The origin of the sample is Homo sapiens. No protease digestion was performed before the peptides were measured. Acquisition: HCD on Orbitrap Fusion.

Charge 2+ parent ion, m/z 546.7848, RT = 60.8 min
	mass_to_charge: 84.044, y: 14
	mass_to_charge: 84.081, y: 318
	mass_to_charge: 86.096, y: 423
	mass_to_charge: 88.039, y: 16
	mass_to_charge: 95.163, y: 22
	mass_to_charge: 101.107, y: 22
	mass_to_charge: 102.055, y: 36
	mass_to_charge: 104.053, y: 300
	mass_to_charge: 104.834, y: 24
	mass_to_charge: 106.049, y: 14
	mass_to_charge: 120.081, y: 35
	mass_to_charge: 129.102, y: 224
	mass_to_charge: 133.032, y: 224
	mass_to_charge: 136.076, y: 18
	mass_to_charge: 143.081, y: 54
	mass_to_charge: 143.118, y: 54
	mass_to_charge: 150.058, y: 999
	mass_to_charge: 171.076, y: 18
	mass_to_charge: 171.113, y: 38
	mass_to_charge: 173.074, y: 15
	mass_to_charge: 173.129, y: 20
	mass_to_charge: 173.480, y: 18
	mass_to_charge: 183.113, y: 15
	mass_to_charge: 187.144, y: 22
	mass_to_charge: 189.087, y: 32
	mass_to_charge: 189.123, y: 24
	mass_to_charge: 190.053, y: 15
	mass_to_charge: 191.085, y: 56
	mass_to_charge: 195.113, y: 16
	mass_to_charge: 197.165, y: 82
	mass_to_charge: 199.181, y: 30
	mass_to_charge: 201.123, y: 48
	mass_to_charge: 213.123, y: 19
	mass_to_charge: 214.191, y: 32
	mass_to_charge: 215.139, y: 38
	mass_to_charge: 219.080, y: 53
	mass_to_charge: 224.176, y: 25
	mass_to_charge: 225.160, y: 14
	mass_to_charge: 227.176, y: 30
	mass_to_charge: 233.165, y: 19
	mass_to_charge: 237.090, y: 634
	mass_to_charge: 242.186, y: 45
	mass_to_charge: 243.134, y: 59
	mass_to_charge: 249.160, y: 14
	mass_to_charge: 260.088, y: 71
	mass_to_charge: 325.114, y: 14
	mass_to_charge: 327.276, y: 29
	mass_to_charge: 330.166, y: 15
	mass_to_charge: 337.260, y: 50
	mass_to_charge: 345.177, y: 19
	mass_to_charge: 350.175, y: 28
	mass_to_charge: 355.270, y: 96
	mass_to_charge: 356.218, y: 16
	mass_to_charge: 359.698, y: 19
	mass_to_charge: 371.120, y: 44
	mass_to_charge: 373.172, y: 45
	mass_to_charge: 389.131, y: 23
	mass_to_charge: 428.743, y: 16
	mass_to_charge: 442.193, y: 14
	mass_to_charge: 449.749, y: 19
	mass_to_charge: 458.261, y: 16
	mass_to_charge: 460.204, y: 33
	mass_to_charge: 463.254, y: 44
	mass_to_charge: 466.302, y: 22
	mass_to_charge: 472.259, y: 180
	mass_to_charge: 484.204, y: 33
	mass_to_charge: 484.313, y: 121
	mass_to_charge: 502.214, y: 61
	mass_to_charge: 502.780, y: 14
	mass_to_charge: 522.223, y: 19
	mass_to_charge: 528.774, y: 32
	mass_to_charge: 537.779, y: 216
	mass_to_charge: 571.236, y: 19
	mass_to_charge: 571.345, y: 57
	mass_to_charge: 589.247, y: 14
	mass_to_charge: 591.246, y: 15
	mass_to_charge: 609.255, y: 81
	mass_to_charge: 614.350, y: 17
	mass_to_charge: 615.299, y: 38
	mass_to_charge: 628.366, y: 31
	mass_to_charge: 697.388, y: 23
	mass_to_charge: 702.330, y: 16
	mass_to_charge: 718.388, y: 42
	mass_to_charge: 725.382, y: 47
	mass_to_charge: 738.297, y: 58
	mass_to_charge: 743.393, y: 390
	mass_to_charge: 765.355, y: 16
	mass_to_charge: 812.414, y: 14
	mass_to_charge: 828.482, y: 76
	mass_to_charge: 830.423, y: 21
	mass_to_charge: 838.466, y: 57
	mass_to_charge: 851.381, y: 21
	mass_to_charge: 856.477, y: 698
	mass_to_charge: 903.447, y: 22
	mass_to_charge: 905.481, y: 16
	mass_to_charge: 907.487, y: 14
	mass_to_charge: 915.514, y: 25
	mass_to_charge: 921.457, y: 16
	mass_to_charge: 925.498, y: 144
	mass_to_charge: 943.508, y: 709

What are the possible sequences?
1. KLLESGDLSM | 0.99

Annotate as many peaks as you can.
y1 (150.058), b9 (943.508), b8 (856.477), y2 (237.090), imm. L/I (86.096), b7 (743.393), imm. K-NH3 (84.081), imm. M (104.053), precursor-H2O++ (537.779), b9++ (472.259), b9-H2O (925.498), b4 (484.313), b3 (355.270), y6 (609.255), a8 (828.482), int. SGD (260.088), int. LE (243.134), y7 (738.297), b8-H2O (838.466), b5 (571.345), y2-H2O (219.080), b3-H2O (337.260), int. LS (201.123), b7-H2O (725.382), b2 (242.186), int. SGDL (373.172), b9-H2O++ (463.254), int. LE-CO (215.139), imm. E (102.055), a2 (214.191), b6 (628.366), int. LL-CO (199.181), int. LL (227.176), a3 (327.276), y3 (350.175), a9 (915.514), b2-H2O (224.176), int. ESGD (389.131), b4-H2O (466.302), a1 (101.107), y8 (851.381), int. LS-CO (173.129), y5 (522.223), imm. D (88.039), int. LLE (356.218), b8++ (428.743), int. LES (330.166), y6-H2O (591.246), int. LS-H2O (183.113), b2-NH3 (225.160), imm. E-H2O (84.044)

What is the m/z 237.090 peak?
You are looking at y2 at m/z 237.090, which corresponds to the last 2 residues (SM), charge 1+.

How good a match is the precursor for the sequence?
Expected m/z 546.7839; deviation +1.6 ppm.